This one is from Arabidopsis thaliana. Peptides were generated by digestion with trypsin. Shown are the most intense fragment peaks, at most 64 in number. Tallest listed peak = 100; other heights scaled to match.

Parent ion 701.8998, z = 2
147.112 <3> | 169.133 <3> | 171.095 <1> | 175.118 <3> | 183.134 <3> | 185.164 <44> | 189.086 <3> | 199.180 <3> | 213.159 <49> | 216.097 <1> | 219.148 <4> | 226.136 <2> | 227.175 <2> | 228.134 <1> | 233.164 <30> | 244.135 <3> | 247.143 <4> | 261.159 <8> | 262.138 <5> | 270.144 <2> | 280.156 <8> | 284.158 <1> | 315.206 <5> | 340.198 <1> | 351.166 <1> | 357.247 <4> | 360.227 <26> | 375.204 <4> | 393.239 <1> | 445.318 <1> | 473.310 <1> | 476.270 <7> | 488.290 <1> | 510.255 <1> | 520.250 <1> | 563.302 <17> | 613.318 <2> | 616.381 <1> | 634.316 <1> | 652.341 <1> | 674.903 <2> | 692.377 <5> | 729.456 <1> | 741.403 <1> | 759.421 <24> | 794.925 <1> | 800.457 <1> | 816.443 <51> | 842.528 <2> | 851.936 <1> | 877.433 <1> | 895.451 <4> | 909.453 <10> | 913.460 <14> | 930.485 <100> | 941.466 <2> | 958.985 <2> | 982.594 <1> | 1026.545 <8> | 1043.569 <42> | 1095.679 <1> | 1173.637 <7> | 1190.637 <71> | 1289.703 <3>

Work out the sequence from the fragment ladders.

The uncharged mass of the precursor at m/z 701.8998 (2+) is 1401.785 Da.

The y-ion series, read from the C-terminus, with a start of 19.018 (water plus a proton):
y1 147.112: +128.094 = K
y2 262.138: +115.026 = D
y4 476.270: +214.132 = a mass that would fit L/I + T
y5 563.302: +87.032 = S
y7 759.421: +196.119 = a mass that would fit P + V
y8 816.443: +57.022 = G
y9 930.485: +114.042 = N
y10 1043.569: +113.084 = L/I
y11 1190.637: +147.068 = F
y12 1289.703: +99.066 = V
How far from the last y ion to MH+? 113.09 = L/I

We read the b series from the N-terminus, starting from a proton (1.007):
b2 213.159: +212.152 = a mass that would fit L/I + V
b3 360.227: +147.068 = F
b4 473.310: +113.083 = L/I

These singly charged ions give only part of the sequence: LVFLNG[196.119]S[214.132]DK. L is written for L/I.

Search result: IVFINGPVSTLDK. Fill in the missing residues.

PV weighs 196.121, for the gap of 196.119.
TL weighs 214.132, for the gap of 214.132.
The peptide's calculated mass is 1401.787 Da.

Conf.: secure, 99%
Interpreted peaks:
930.485 y(9)
1190.637 y(11)
816.443 y(8)
213.159 b(2)
185.164 a(2)
1043.569 y(10)
233.164 int FI-CO
360.227 b(3)
759.421 y(7)
563.302 y(5)
913.460 y(9)-NH3
1026.545 y(10)-NH3
261.159 int FI
476.270 y(4)
262.138 y(2)
247.143 int VF
219.148 int VF-CO
375.204 int FIN
147.112 y(1)
1289.703 y(12)
189.086 int ST
613.318 int PVSTLD
284.158 int PVS
473.310 b(4)
228.134 int IN
445.318 a(4)